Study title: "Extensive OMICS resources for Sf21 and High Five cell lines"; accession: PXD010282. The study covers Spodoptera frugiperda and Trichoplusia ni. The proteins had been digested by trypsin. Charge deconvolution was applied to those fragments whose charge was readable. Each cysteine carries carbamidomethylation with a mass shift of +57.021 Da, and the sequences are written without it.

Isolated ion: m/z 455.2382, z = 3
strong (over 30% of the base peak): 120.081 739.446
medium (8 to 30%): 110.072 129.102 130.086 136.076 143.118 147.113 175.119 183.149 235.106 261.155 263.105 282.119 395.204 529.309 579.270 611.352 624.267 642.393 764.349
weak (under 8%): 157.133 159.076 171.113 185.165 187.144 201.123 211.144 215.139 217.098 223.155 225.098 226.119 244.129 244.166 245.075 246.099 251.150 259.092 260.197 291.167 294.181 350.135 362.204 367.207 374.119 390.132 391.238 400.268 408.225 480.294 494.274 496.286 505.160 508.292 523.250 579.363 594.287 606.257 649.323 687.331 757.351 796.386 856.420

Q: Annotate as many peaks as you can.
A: 147.11 y1, 261.16 y2, 408.23 y3, 523.25 y4, 594.29 y5, 757.35 y6, 856.42 y7, 171.11 b2, 395.20 b4, 508.29 b5, 129.10 y1-H2O, 130.09 y1-NH3, 244.13 y2-NH3, 143.12 a2, 367.21 a4, 480.29 a5, 282.12 internal-GSH, 350.14 internal-YAD, 110.07 imm. H, 120.08 imm. F, 136.08 imm. Y

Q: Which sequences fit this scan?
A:
- LGSHIVYADFNK | 0.99

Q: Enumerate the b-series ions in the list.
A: b2, b4 and b5.

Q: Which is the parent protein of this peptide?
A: DNA polymerase epsilon catalytic subunit (LOC118275632, A0A9R0DDN0, Spodoptera frugiperda), residues 1868 to 1879 (other genes whose proteins hold it: 1).

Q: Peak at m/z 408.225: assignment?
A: The identity of the m/z 408.225 peak is y3: the last 3 residues (FNK), charge 1+.

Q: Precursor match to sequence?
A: The m/z calculates to 455.2383, so the error is -0.3 ppm.